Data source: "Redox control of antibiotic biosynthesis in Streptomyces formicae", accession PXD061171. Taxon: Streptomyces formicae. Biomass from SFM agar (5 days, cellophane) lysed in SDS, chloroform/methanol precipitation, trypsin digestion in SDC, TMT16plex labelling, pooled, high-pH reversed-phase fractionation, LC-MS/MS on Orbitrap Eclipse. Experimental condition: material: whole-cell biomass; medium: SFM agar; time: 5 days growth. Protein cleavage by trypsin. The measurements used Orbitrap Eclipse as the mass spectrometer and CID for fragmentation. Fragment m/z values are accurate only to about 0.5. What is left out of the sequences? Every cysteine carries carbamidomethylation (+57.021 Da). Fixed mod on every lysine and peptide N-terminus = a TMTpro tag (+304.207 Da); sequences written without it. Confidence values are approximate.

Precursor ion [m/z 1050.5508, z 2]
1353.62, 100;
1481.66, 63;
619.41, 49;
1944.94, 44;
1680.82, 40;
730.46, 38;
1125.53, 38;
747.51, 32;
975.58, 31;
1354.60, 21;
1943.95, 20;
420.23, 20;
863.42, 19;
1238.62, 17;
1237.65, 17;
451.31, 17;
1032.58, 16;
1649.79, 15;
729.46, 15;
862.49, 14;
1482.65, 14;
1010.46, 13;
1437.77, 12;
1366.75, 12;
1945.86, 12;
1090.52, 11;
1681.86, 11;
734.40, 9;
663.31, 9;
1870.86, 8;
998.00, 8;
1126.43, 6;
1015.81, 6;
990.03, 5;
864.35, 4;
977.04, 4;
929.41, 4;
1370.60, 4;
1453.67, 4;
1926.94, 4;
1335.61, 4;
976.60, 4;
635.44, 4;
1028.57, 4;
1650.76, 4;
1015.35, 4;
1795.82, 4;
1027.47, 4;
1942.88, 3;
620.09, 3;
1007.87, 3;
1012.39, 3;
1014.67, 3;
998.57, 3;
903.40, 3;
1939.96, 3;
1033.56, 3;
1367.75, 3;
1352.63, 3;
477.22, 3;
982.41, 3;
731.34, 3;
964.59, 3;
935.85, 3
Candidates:
1) DGWAEFDLDQPAK: near certain
Chemical formula: C83[13C]14H144N18[15N]4O29
Monoisotopic mass: 2099.0821 Da
Mass error: +2.4 ppm
Explained intensity: 78%
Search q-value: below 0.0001
From protein: Alpha-1,2-mannosidase (KY5_6162c, A0A291QH95)
Organism: Streptomyces formicae
Observed mass: 2099.087 Da
Order not fixed by the main ion series: P11-A12
Explained peaks: 1353.62 -> b9+ | 1481.66 -> b10+ | 619.41 -> y3+ | 1680.82 -> y12+ | 730.46 -> y4-NH3+ | 1125.53 -> b7+ | 747.51 -> y4+ | 975.58 -> y6+ | 1354.60 -> b9+ 13C | 420.23 -> b1+ | 863.42 -> b5+ | 1238.62 -> b8+ | 1237.65 -> y8+ | 451.31 -> y1+ | 1649.79 -> b12+ | 729.46 -> y4-H2O+ | 862.49 -> y5+ | 1482.65 -> b10+ 13C | 1010.46 -> b6+ | 1437.77 -> y10+ | 1366.75 -> y9+ | 1090.52 -> y7+ | 1681.86 -> y12+ 13C | 734.40 -> b4+ | 663.31 -> b3+ | 1126.43 -> b7+ 13C | 864.35 -> b5+ 13C | 1453.67 -> a10+ | 1335.61 -> b9-H2O+ | 976.60 -> y6+ 13C | 635.44 -> a3+ | 1650.76 -> b12+ 13C | 1367.75 -> y9+ 13C | 477.22 -> b2+ | 982.41 -> a6+ | 731.34 -> y4-NH3+ 13C